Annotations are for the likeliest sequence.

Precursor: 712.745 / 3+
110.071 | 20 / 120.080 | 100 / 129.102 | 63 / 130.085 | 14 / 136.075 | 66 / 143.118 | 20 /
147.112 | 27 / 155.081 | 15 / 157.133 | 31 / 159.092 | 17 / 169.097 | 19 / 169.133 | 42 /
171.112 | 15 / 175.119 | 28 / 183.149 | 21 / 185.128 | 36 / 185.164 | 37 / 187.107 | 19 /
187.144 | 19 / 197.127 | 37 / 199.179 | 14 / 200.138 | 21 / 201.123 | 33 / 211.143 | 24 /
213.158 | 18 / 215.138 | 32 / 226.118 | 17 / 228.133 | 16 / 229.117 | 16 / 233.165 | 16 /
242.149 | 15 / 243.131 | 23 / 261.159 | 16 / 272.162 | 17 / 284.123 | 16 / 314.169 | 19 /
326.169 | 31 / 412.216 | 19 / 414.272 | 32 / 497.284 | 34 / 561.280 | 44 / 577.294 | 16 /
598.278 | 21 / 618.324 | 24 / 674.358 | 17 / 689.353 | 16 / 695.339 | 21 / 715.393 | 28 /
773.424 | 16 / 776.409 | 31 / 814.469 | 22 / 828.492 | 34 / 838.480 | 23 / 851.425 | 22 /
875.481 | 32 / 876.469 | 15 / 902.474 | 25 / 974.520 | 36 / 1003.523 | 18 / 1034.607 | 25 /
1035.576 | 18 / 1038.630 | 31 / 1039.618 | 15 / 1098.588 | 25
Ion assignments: {"imm F": 120.080, "y1": 175.119, "b2-NH3": 211.143, "internal PVE": 326.169, "y5": 561.280, "y6": 674.358, "y7": 773.424, "b8": 828.492, "y8": 902.474, "b10": 1038.630, "y10": 1098.588}
ID: KVPVLGSFPLPVEVIPM[Oxidation]AAR
Assignment confidence: fairly high
Competing matches: n/a
Modified residues: oxidation on M17 | Elemental formula: C100H166N24O25S | Share of listed intensity explained: 23% | Backbone bonds with an ion: 7 of 19 | Order taken from the database: K1-F8, P9-L10, P11-V12, P16-A19

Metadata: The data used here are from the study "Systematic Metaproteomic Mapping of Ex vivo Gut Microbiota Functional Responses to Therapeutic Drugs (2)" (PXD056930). The sample: organism: human gut metagenome; material: feces (ex vivo cultured gut microbiota). Cleavage enzyme: trypsin. The measurements used Orbitrap Exploris 480 as the mass spectrometer and HCD for fragmentation.